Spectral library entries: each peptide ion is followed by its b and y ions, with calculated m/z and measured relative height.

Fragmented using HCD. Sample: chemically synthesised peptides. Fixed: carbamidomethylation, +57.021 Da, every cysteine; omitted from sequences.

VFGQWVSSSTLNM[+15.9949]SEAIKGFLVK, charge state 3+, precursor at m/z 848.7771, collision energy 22
147.113 = 40 (y1)
247.144 = 236 (b2)
304.166 = 73 (b3)
432.224 = 307 (b4)
618.303 = 253 (b5)
676.866 = 79 (y12(2+))
717.372 = 309 (b6)
783.932 = 61 (y14(2+))
827.448 = 306 (y15(2+))
870.964 = 197 (y16(2+))
914.480 = 1000 (y17(2+))
964.014 = 793 (y18(2+))
1057.054 = 818 (y19(2+))
1121.083 = 55 (y20(2+))
1149.594 = 508 (y21(2+))
1150.075 = 539 (b21(2+))
1223.128 = 43 (y22(2+))

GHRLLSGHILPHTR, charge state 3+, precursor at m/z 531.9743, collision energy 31
175.119 = 102 (y1)
195.088 = 22 (b2)
207.116 = 117 (y3(2+))
255.643 = 73 (y4(2+))
276.167 = 20 (y2)
312.185 = 26 (y5(2+))
351.189 = 11 (b3)
361.209 = 15 (b7(2+))
368.727 = 8 (y6(2+))
413.226 = 36 (y3)
429.738 = 892 (b8(2+))
437.256 = 50 (y7(2+))
464.273 = 14 (b4)
486.280 = 398 (b9(2+))
510.278 = 1000 (y4)
542.822 = 174 (b10(2+))
577.357 = 21 (b5)
622.367 = 11 (y11(2+))
623.362 = 470 (y5)
659.878 = 8 (b12(2+))
664.389 = 21 (b6)
700.418 = 20 (y12(2+))
721.410 = 153 (b7)
736.446 = 230 (y6)
858.469 = 139 (b8)
873.505 = 8 (y7)
971.553 = 20 (b9)
1084.637 = 18 (b10)

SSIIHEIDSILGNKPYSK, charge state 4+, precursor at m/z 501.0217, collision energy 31
147.113 = 159 (y1)
234.145 = 176 (y2)
311.682 = 25 (y5(2+))
334.174 = 52 (b6(2+))
368.703 = 80 (y6(2+))
397.208 = 349 (y3)
397.214 = 349 (y7(2+))
448.230 = 35 (b8(2+))
453.756 = 598 (y8(2+))
491.746 = 52 (b9(2+))
494.261 = 587 (y4)
510.298 = 56 (y9(2+))
534.282 = 824 (y14(3+))
553.814 = 157 (y10(2+))
571.977 = 248 (y15(3+))
611.327 = 166 (y11(2+))
622.356 = 110 (y5)
667.341 = 121 (b6)
667.869 = 153 (y12(2+))
732.391 = 249 (y13(2+))
736.399 = 152 (y6)
793.420 = 1000 (y7)
800.920 = 386 (y14(2+))
857.462 = 45 (y15(2+))
895.452 = 79 (b8)
906.504 = 541 (y8)
982.484 = 203 (b9)
1019.588 = 30 (y9)
1095.568 = 63 (b10)
1221.647 = 32 (y11)

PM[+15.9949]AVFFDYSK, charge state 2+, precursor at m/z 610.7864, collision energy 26
147.113 = 285 (y1)
234.145 = 345 (y2)
245.095 = 1000 (b2)
316.133 = 426 (b3)
397.208 = 526 (y3)
415.201 = 396 (b4)
512.235 = 134 (y4)
562.260 = 219 (y9(2+))
562.269 = 219 (b5)
659.304 = 211 (y5)
709.338 = 58 (b6)
806.372 = 490 (y6)
824.365 = 253 (b7)
905.440 = 243 (y7)
976.477 = 729 (y8)
987.428 = 47 (b8)
1123.513 = 194 (y9)

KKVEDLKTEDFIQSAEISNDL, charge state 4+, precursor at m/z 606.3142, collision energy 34
129.102 = 1000 (b2(2+))
132.102 = 687 (y1)
247.129 = 229 (y2)
257.197 = 89 (b2)
356.266 = 52 (b3)
361.172 = 41 (y3)
396.215 = 15 (b10(3+))
421.261 = 15 (b7(2+))
445.238 = 22 (b11(3+))
448.204 = 53 (y4)
471.785 = 16 (b8(2+))
482.933 = 21 (b12(3+))
485.308 = 57 (b4)
525.619 = 24 (b13(3+))
536.306 = 57 (b9(2+))
561.288 = 28 (y5)
593.819 = 141 (b10(2+))
600.335 = 110 (b5)
667.354 = 634 (b11(2+))
690.330 = 25 (y6)
713.419 = 96 (b6)
723.896 = 342 (b12(2+))
787.925 = 152 (b13(2+))
831.441 = 64 (b14(2+))
841.514 = 43 (b7)
866.959 = 82 (b15(2+))
931.481 = 126 (b16(2+))
988.023 = 21 (b17(2+))

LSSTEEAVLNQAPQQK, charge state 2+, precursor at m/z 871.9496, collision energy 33
147.113 = 31 (y1)
201.123 = 66 (b2)
275.171 = 121 (y2)
288.155 = 4 (b3)
389.203 = 7 (b4)
403.230 = 30 (y3)
500.283 = 1000 (y4)
571.320 = 232 (y5)
647.288 = 22 (b6)
699.378 = 56 (y6)
718.325 = 57 (b7)
813.421 = 249 (y7)
817.394 = 51 (b8)
926.505 = 333 (y8)
930.478 = 13 (b9)
1025.574 = 165 (y9)
1044.521 = 7 (b10)
1096.611 = 144 (y10)
1172.579 = 14 (b11)
1225.654 = 97 (y11)
1243.616 = 10 (b12)
1354.696 = 37 (y12)
1455.744 = 14 (y13)
1542.776 = 10 (y14)

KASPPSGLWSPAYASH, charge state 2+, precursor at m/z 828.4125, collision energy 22
156.077 = 568 (y1)
200.139 = 55 (b2)
243.109 = 483 (y2)
287.171 = 254 (b3)
314.146 = 261 (y3)
477.209 = 78 (y4)
645.299 = 403 (y6)
685.330 = 1000 (y13(2+))
707.362 = 63 (b14(2+))
728.846 = 531 (y14(2+))
732.331 = 191 (y7)
750.878 = 77 (b15(2+))
918.410 = 196 (y8)
924.494 = 274 (b9)
1011.526 = 282 (b10)
1342.679 = 201 (b13)
1369.654 = 190 (y13)
1413.716 = 311 (b14)
1500.748 = 393 (b15)

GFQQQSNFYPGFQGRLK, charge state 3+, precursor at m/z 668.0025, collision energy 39
147.113 = 23 (y1)
205.097 = 128 (b2)
237.163 = 5 (y4(2+))
260.197 = 14 (y2)
333.156 = 72 (b3)
374.727 = 14 (y6(2+))
403.238 = 17 (y7(2+))
416.298 = 16 (y3)
451.764 = 236 (y8(2+))
461.214 = 21 (b4)
473.319 = 112 (y4)
533.296 = 34 (y9(2+))
601.378 = 116 (y5)
748.446 = 75 (y6)
790.348 = 6 (b7)
805.468 = 233 (y7)
902.521 = 1000 (y8)
1065.584 = 117 (y9)
1212.652 = 38 (y10)
1326.695 = 25 (y11)
1413.727 = 37 (y12)
1541.786 = 12 (y13)

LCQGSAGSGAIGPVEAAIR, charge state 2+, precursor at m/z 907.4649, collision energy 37
175.119 = 455 (y1)
274.122 = 286 (b2)
288.203 = 110 (y2)
359.240 = 104 (y3)
402.181 = 69 (b3)
430.277 = 429 (y4)
459.202 = 60 (b4)
546.234 = 49 (b5)
559.320 = 108 (y5)
755.441 = 270 (y7)
812.462 = 1000 (y8)
925.547 = 447 (y9)
996.584 = 221 (y10)
1053.605 = 434 (y11)
1140.637 = 257 (y12)
1197.659 = 731 (y13)
1268.696 = 475 (y14)
1355.728 = 218 (y15)
1412.749 = 364 (y16)
1540.808 = 101 (y17)

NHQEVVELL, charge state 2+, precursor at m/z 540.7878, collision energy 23
132.102 = 188 (y1)
245.186 = 269 (y2)
252.109 = 18 (b2)
304.643 = 23 (b5(2+))
354.177 = 88 (b6(2+))
374.229 = 45 (y3)
380.168 = 12 (b3)
418.698 = 294 (b7(2+))
473.297 = 17 (y4)
475.241 = 134 (b8(2+))
509.210 = 41 (b4)
608.279 = 203 (b5)
707.347 = 256 (b6)
836.390 = 1000 (b7)
949.474 = 256 (b8)